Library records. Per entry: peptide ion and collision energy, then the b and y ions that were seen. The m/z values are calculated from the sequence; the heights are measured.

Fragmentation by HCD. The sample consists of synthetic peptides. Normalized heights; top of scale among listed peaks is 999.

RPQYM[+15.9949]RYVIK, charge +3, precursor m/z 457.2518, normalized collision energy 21
mz: 147.113 y: 226 assignment: y1
mz: 254.161 y: 22 assignment: b2
mz: 260.197 y: 36 assignment: y2
mz: 382.220 y: 11 assignment: b3
mz: 424.713 y: 21 assignment: b6^2
mz: 506.245 y: 31 assignment: b7^2
mz: 522.329 y: 8 assignment: y4
mz: 555.779 y: 294 assignment: b8^2
mz: 607.324 y: 29 assignment: y9^2
mz: 612.321 y: 999 assignment: b9^2

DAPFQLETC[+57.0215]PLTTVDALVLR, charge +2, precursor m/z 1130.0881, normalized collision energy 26
mz: 175.119 y: 49 assignment: y1
mz: 387.271 y: 85 assignment: y3
mz: 500.355 y: 94 assignment: y4
mz: 559.251 y: 89 assignment: b5
mz: 571.393 y: 226 assignment: y5
mz: 672.335 y: 256 assignment: b6
mz: 686.420 y: 384 assignment: y6
mz: 785.488 y: 88 assignment: y7
mz: 801.378 y: 179 assignment: b7
mz: 886.536 y: 215 assignment: y8
mz: 902.425 y: 96 assignment: b8
mz: 987.583 y: 265 assignment: y9
mz: 1037.056 y: 665 assignment: y18^2
mz: 1062.456 y: 101 assignment: b9
mz: 1197.720 y: 999 assignment: y11
mz: 1357.751 y: 414 assignment: y12
mz: 1458.798 y: 376 assignment: y13
mz: 1587.841 y: 366 assignment: y14
mz: 1700.925 y: 82 assignment: y15

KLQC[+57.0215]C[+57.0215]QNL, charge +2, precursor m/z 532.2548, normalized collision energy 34
mz: 132.102 y: 340 assignment: y1
mz: 242.186 y: 377 assignment: b2
mz: 246.145 y: 335 assignment: y2
mz: 265.641 y: 50 assignment: b4^2
mz: 345.657 y: 97 assignment: b5^2
mz: 370.245 y: 999 assignment: b3
mz: 374.203 y: 41 assignment: y3
mz: 409.686 y: 65 assignment: b6^2
mz: 466.707 y: 98 assignment: b7^2
mz: 530.276 y: 399 assignment: b4
mz: 534.234 y: 48 assignment: y4
mz: 690.306 y: 284 assignment: b5
mz: 694.265 y: 30 assignment: y5
mz: 818.365 y: 356 assignment: b6
mz: 932.408 y: 232 assignment: b7

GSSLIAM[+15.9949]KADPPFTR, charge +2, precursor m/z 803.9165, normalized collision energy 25
mz: 175.119 y: 13 assignment: y1
mz: 232.093 y: 5 assignment: b3
mz: 276.167 y: 6 assignment: y2
mz: 345.177 y: 34 assignment: b4
mz: 423.235 y: 3 assignment: y3
mz: 458.261 y: 18 assignment: b5
mz: 466.253 y: 2 assignment: y8^2
mz: 520.288 y: 7 assignment: y4
mz: 529.298 y: 12 assignment: b6
mz: 539.771 y: 8 assignment: y9^2
mz: 575.290 y: 26 assignment: y10^2
mz: 617.341 y: 887 assignment: y5
mz: 631.832 y: 21 assignment: y11^2
mz: 676.333 y: 15 assignment: b7
mz: 688.374 y: 9 assignment: y12^2
mz: 731.890 y: 11 assignment: y13^2
mz: 732.367 y: 25 assignment: y6
mz: 775.406 y: 3 assignment: y14^2
mz: 803.405 y: 112 assignment: y7
mz: 804.428 y: 999 assignment: b8
mz: 875.466 y: 20 assignment: b9
mz: 931.500 y: 21 assignment: y8
mz: 990.492 y: 379 assignment: b10
mz: 1078.535 y: 16 assignment: y9
mz: 1087.545 y: 1 assignment: b11
mz: 1149.572 y: 36 assignment: y10
mz: 1262.656 y: 7 assignment: y11
mz: 1331.666 y: 2 assignment: b13
mz: 1432.714 y: 3 assignment: b14

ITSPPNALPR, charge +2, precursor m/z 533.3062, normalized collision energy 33
mz: 175.119 y: 21 assignment: y1
mz: 215.139 y: 84 assignment: b2
mz: 272.172 y: 64 assignment: y2
mz: 334.198 y: 186 assignment: y6^2
mz: 382.724 y: 999 assignment: y7^2
mz: 385.256 y: 43 assignment: y3
mz: 426.240 y: 46 assignment: y8^2
mz: 456.293 y: 43 assignment: y4
mz: 570.336 y: 124 assignment: y5
mz: 667.389 y: 648 assignment: y6
mz: 764.441 y: 382 assignment: y7
mz: 851.473 y: 564 assignment: y8
mz: 952.521 y: 178 assignment: y9

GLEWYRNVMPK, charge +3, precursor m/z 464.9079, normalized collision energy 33
mz: 147.113 y: 196 assignment: y1
mz: 171.113 y: 241 assignment: b2
mz: 244.166 y: 999 assignment: y2
mz: 300.155 y: 19 assignment: b3
mz: 372.713 y: 33 assignment: y6^2
mz: 375.206 y: 83 assignment: y3
mz: 454.245 y: 95 assignment: y7^2
mz: 474.274 y: 8 assignment: y4
mz: 547.284 y: 220 assignment: y8^2
mz: 588.317 y: 19 assignment: y5
mz: 611.805 y: 380 assignment: y9^2
mz: 668.348 y: 4 assignment: y10^2
mz: 744.419 y: 51 assignment: y6
mz: 805.399 y: 8 assignment: b6
mz: 907.482 y: 45 assignment: y7
mz: 919.442 y: 9 assignment: b7
mz: 1093.561 y: 9 assignment: y8

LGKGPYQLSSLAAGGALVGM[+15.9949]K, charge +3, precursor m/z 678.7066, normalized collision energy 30
mz: 147.113 y: 102 assignment: y1
mz: 171.113 y: 37 assignment: b2
mz: 294.148 y: 94 assignment: y2
mz: 299.208 y: 57 assignment: b3
mz: 317.683 y: 20 assignment: y6^2
mz: 351.170 y: 516 assignment: y3
mz: 356.229 y: 38 assignment: b4
mz: 372.706 y: 115 assignment: b7^2
mz: 374.705 y: 27 assignment: y8^2
mz: 410.223 y: 69 assignment: y9^2
mz: 429.248 y: 129 assignment: b8^2
mz: 445.742 y: 17 assignment: y10^2
mz: 450.238 y: 347 assignment: y4
mz: 453.282 y: 13 assignment: b5
mz: 472.764 y: 90 assignment: b9^2
mz: 502.284 y: 65 assignment: y11^2
mz: 516.280 y: 88 assignment: b10^2
mz: 563.322 y: 191 assignment: y5
mz: 572.822 y: 61 assignment: b11^2
mz: 608.340 y: 95 assignment: b12^2
mz: 616.345 y: 98 assignment: b6
mz: 634.359 y: 105 assignment: y6
mz: 643.859 y: 40 assignment: b13^2
mz: 672.370 y: 34 assignment: b14^2
mz: 691.381 y: 305 assignment: y7
mz: 700.880 y: 14 assignment: b15^2
mz: 736.399 y: 24 assignment: b16^2
mz: 744.404 y: 321 assignment: b7
mz: 748.402 y: 999 assignment: y8
mz: 819.439 y: 735 assignment: y9
mz: 857.488 y: 120 assignment: b8
mz: 890.476 y: 571 assignment: y10
mz: 944.503 y: 64 assignment: b20^2
mz: 944.520 y: 64 assignment: b9
mz: 961.014 y: 17 assignment: y20^2
mz: 1003.560 y: 74 assignment: y11
mz: 1031.552 y: 176 assignment: b10
mz: 1090.593 y: 67 assignment: y12
mz: 1144.636 y: 78 assignment: b11
mz: 1177.625 y: 48 assignment: y13
mz: 1215.673 y: 51 assignment: b12

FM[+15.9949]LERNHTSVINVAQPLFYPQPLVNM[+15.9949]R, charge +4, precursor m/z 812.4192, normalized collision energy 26
mz: 175.119 y: 38 assignment: y1
mz: 373.205 y: 115 assignment: y6^2
mz: 436.197 y: 63 assignment: y3
mz: 485.761 y: 469 assignment: y8^2
mz: 486.910 y: 32 assignment: b12^3
mz: 519.933 y: 37 assignment: b13^3
mz: 535.266 y: 46 assignment: y4
mz: 543.612 y: 104 assignment: b14^3
mz: 566.764 y: 14 assignment: b9^2
mz: 567.292 y: 175 assignment: y9^2
mz: 586.298 y: 82 assignment: b15^3
mz: 616.298 y: 27 assignment: b10^2
mz: 618.649 y: 111 assignment: b16^3
mz: 648.350 y: 28 assignment: y5
mz: 656.344 y: 21 assignment: b17^3
mz: 672.840 y: 71 assignment: b11^2
mz: 729.862 y: 284 assignment: b12^2
mz: 745.403 y: 623 assignment: y6
mz: 745.895 y: 82 assignment: y12^2
mz: 779.396 y: 384 assignment: b13^2
mz: 807.382 y: 82 assignment: b6
mz: 814.914 y: 332 assignment: b14^2
mz: 873.461 y: 66 assignment: y7
mz: 878.944 y: 999 assignment: b15^2
mz: 927.470 y: 42 assignment: b16^2
mz: 970.514 y: 793 assignment: y8
mz: 984.012 y: 220 assignment: b17^2
mz: 1057.546 y: 227 assignment: b18^2
mz: 1133.577 y: 111 assignment: y9
mz: 1139.078 y: 114 assignment: b19^2
mz: 1251.634 y: 28 assignment: b21^2
mz: 1280.646 y: 72 assignment: y10
mz: 1490.782 y: 26 assignment: y12

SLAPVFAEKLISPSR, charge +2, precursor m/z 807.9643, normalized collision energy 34
mz: 175.119 y: 123 assignment: y1
mz: 201.123 y: 515 assignment: b2
mz: 272.160 y: 127 assignment: b3
mz: 359.204 y: 101 assignment: y3
mz: 369.213 y: 70 assignment: b4
mz: 446.236 y: 300 assignment: y4
mz: 465.274 y: 19 assignment: y8^2
mz: 468.282 y: 23 assignment: b5
mz: 559.320 y: 210 assignment: y5
mz: 574.327 y: 229 assignment: y10^2
mz: 623.861 y: 68 assignment: y11^2
mz: 672.388 y: 999 assignment: y12^2
mz: 672.404 y: 999 assignment: y6
mz: 707.906 y: 276 assignment: y13^2
mz: 800.499 y: 274 assignment: y7
mz: 929.541 y: 287 assignment: y8
mz: 1000.579 y: 449 assignment: y9
mz: 1056.609 y: 46 assignment: b10
mz: 1147.647 y: 513 assignment: y10
mz: 1246.715 y: 124 assignment: y11
mz: 1343.768 y: 488 assignment: y12
mz: 1414.805 y: 105 assignment: y13

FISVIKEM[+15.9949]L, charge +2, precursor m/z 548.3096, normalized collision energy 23
mz: 132.102 y: 17 assignment: y1
mz: 261.160 y: 321 assignment: b2
mz: 279.137 y: 9 assignment: y2
mz: 348.192 y: 55 assignment: b3
mz: 408.180 y: 10 assignment: y3
mz: 418.233 y: 12 assignment: y7^2
mz: 447.260 y: 16 assignment: b4
mz: 474.775 y: 17 assignment: y8^2
mz: 482.762 y: 26 assignment: b8^2
mz: 536.275 y: 70 assignment: y4
mz: 560.344 y: 7 assignment: b5
mz: 649.359 y: 175 assignment: y5
mz: 748.427 y: 81 assignment: y6
mz: 835.459 y: 999 assignment: y7
mz: 948.543 y: 27 assignment: y8
mz: 964.517 y: 17 assignment: b8

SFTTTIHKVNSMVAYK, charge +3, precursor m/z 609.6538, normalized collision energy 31
mz: 147.113 y: 264 assignment: y1
mz: 235.108 y: 320 assignment: b2
mz: 310.176 y: 177 assignment: y2
mz: 336.155 y: 41 assignment: b3
mz: 381.213 y: 150 assignment: y3
mz: 520.284 y: 44 assignment: y9^2
mz: 588.813 y: 360 assignment: y10^2
mz: 645.355 y: 158 assignment: y11^2
mz: 695.879 y: 231 assignment: y12^2
mz: 698.354 y: 103 assignment: y6
mz: 746.403 y: 457 assignment: y13^2
mz: 796.927 y: 999 assignment: y14^2
mz: 812.397 y: 196 assignment: y7
mz: 911.466 y: 240 assignment: y8
mz: 1039.560 y: 220 assignment: y9
mz: 1176.619 y: 136 assignment: y10

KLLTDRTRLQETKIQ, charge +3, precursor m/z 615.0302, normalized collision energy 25
mz: 147.076 y: 999 assignment: y1
mz: 260.160 y: 182 assignment: y2
mz: 492.801 y: 58 assignment: b8^2
mz: 571.345 y: 114 assignment: b5
mz: 636.873 y: 320 assignment: y10^2
mz: 677.894 y: 135 assignment: b11^2
mz: 792.465 y: 605 assignment: b13^2
mz: 801.452 y: 122 assignment: y13^2
mz: 849.007 y: 741 assignment: b14^2